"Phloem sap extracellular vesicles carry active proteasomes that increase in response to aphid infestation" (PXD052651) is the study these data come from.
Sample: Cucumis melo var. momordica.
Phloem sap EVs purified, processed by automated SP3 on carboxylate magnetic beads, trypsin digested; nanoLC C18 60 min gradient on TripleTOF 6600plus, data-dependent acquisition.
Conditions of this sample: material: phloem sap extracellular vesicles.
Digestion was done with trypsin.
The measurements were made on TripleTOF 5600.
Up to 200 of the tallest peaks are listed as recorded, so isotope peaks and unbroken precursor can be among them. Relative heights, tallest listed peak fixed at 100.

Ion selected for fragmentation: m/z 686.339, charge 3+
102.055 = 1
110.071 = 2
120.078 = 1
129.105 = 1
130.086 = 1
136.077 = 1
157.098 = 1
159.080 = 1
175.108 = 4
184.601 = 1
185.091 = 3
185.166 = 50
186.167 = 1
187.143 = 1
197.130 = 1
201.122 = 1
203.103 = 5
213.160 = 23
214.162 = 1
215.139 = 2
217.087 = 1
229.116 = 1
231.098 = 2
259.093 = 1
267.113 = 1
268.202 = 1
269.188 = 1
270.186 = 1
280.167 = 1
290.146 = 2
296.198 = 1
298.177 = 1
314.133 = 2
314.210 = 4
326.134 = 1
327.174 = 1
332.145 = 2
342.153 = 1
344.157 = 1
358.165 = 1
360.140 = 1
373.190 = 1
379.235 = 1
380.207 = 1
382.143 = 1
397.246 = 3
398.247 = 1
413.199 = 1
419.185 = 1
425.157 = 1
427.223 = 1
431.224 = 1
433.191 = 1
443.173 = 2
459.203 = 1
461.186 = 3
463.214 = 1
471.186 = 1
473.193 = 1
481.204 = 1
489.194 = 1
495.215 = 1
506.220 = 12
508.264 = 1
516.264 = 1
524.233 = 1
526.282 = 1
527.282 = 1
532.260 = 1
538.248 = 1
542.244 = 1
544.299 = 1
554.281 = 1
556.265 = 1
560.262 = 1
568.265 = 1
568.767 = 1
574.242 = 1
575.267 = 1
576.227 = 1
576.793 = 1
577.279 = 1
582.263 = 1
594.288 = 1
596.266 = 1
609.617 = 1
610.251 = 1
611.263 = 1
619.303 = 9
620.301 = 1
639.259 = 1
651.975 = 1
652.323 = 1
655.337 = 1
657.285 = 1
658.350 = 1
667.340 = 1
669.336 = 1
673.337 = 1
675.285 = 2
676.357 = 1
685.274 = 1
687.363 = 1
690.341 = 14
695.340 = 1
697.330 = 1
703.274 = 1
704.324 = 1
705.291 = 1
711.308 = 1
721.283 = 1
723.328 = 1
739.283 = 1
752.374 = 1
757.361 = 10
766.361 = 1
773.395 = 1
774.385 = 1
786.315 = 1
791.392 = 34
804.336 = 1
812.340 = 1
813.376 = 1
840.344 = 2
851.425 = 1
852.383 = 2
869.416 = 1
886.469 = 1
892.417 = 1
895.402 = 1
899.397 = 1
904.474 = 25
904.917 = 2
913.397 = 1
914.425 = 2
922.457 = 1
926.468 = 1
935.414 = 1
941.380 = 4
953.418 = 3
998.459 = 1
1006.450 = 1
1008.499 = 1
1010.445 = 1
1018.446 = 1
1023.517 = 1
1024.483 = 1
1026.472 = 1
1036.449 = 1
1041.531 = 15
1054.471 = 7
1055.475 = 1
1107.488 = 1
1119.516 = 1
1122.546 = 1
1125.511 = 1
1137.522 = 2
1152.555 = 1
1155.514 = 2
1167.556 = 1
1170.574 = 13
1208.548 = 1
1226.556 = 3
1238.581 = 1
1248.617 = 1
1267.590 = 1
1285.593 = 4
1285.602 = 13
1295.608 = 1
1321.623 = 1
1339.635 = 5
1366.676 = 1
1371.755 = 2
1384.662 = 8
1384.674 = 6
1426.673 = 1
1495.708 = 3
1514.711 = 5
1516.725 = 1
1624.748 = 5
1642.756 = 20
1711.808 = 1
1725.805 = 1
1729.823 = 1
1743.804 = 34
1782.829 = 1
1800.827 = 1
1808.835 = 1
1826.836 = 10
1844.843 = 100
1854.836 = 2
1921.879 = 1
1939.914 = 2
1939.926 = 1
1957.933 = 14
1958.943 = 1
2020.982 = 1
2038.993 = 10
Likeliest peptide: VLTTEEVDEHLTAISERD (prob. 99%)
Theoretical neutral mass: 2055.9960 Da
Cleavages seen: 16 of 17
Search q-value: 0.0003
Protein: Proteasome subunit alpha type (E5676_scaffold347G001350, A0A5D3BY44)
Protein positions: 229-246
Observed mass: 2055.995 Da
Residues the ladder does not order: R17-D18
Peak annotations: 102.06 imm E, 110.07 imm H, 175.11 internal TT-CO, 185.09 internal TT-H2O, 185.17 a2, 186.17 a2 isotope, 187.14 internal LT-CO, 197.13 internal LT-H2O, 201.12 internal IS, 203.10 internal TT, 213.16 b2, 214.16 b2 isotope, 215.14 internal LT, 229.12 internal EV, 231.10 internal TE, 259.09 internal EE, 290.15 y2, 296.20 b3-H2O, 314.13 internal TTE-H2O, 314.21 b3, 332.15 internal TTE, 360.14 internal TEE, 397.25 b4-H2O, 398.25 b4-H2O isotope, 419.19 y3, 461.19 internal TTEE, 481.20 internal VDEH, 489.19 y4-NH3, 506.22 y4, 526.28 b5-H2O, 527.28 b5-H2O isotope, 544.30 b5, 568.27 b10-H2O++, 568.77 b10-H2O++ isotope, 619.30 y5, 620.30 y5 isotope, 673.34 b6, 690.34 y6, 757.36 y13++, 791.39 y7, 813.38 y14-NH3++, 886.47 y8-H2O, 904.47 y8, 998.46 b9-H2O, 1023.52 y9-H2O, 1041.53 y9, 1152.56 y10-H2O, 1170.57 y10, 1248.62 b11-H2O, 1267.59 y11-H2O, 1285.60 y11, 1384.67 y12, 1495.71 y13-H2O, 1624.75 y14-H2O, 1642.76 y14, 1725.81 y15-H2O, 1743.80 y15, 1826.84 y16-H2O, 1844.84 y16, 1939.91 y17-H2O, 1957.93 y17, 1958.94 y17 isotope